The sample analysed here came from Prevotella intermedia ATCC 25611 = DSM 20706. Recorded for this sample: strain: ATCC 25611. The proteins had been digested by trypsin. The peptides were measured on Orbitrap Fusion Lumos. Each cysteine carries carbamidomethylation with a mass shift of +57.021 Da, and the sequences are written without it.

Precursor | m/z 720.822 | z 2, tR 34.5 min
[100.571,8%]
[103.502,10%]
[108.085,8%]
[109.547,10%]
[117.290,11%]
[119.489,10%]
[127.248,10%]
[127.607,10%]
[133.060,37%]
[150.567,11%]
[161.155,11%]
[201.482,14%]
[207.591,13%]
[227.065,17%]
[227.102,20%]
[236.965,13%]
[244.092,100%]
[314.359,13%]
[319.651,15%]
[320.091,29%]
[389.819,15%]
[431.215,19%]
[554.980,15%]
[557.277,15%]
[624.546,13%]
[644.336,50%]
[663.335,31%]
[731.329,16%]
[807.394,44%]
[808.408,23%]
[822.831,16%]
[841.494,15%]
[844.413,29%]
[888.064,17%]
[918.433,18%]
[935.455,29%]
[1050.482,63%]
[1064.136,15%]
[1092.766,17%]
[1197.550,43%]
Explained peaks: y4 = 431.215; y6 +GR = 644.336; y7 +Y = 807.394; y8 +Q = 935.455; y9 +D = 1050.482; y10 +F = 1197.550; b2 +DQ = 244.092; y8-NH3 = 918.433; b2-NH3 = 227.065; internal-PE = 227.102
Match: DQFDQYGRPEVS, 0.99
Modifications: none | Chemical formula: C62H89N17O23 | Calculated mass: 1439.6317 Da | Intensity explained: 46% | Bonds covered: 6 of 11 | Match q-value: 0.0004